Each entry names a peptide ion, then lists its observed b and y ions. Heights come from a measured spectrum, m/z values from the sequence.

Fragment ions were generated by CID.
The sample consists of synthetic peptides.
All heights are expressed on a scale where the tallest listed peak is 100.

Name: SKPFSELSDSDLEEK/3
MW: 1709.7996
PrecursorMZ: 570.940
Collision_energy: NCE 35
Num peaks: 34
203.103 4 y3²⁺
216.134 33 b2
259.645 2 y4²⁺
276.155 11 y2
313.187 1 b3
338.669 6 b6²⁺
360.674 7 y6²⁺
395.211 60 b7²⁺
405.198 18 y3
418.188 17 y7²⁺
438.727 51 b8²⁺
460.255 5 b4
461.704 56 y8²⁺
496.240 70 b9²⁺
518.282 68 y4
539.756 24 b10²⁺
547.287 7 b5
582.767 2 y10²⁺
597.270 22 b11²⁺
626.283 8 y11²⁺
633.309 35 y5
653.812 15 b12²⁺
676.330 58 b6
699.817 2 y12²⁺
718.333 28 b13²⁺
720.341 66 y6
748.344 100 y13²⁺
782.854 32 b14²⁺
789.414 55 b7
835.368 86 y7
876.446 12 b8
922.400 97 y8
991.473 6 b9
1035.484 5 y9

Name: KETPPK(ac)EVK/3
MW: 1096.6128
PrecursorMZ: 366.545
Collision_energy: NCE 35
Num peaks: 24
129.576 19 b2²⁺
147.113 31 y1
188.116 2 y3²⁺
228.626 12 b4²⁺
246.181 55 y2
258.145 26 b2
273.168 1 y4²⁺
277.153 8 b5²⁺
321.695 25 y5²⁺
359.193 79 b3
362.205 3 b6²⁺
370.221 6 y6²⁺
375.224 58 y3
420.745 10 y7²⁺
426.727 53 b7²⁺
456.245 56 b4
476.261 50 b8²⁺
485.266 12 y8²⁺
545.329 100 y4
553.298 14 b5
642.382 66 y5
723.404 6 b6
739.435 2 y6
852.446 8 b7

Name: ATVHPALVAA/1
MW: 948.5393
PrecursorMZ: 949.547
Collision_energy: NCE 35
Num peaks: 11
409.219 9 b4
444.282 2 y5
506.272 2 b5
541.334 14 y6
577.309 6 b6
678.393 7 y7
690.393 26 b7
777.462 3 y8
789.462 100 b8
860.499 97 b9
878.509 8 y9

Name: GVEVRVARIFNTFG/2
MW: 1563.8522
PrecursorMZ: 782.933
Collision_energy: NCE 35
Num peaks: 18
385.208 1 b4
434.262 3 b8²⁺
541.309 5 b5
564.338 2 b10²⁺
590.833 3 y10²⁺
621.359 4 b11²⁺
640.378 100 b6
671.883 5 b12²⁺
698.351 2 y6
704.888 3 y12²⁺
711.415 7 b7
745.417 9 b13²⁺
754.423 9 y13²⁺
854.452 3 y7
867.516 2 b8
925.489 7 y8
1024.557 11 y9
1408.770 1 y12

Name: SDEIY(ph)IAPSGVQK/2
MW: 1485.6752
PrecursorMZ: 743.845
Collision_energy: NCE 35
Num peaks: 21
275.171 1 y2
332.109 6 b3
431.261 2 y4
445.193 7 b4
518.293 3 y5
578.294 12 y10²⁺
615.346 100 y6
642.815 8 y11²⁺
686.383 40 y7
688.223 23 b5
700.329 12 y12²⁺
799.467 22 y8
801.307 24 b6
872.344 62 b7
969.396 2 b8
1042.497 29 y9
1056.429 2 b9
1113.450 2 b10
1155.581 4 y10
1212.518 5 b11
1340.577 4 b12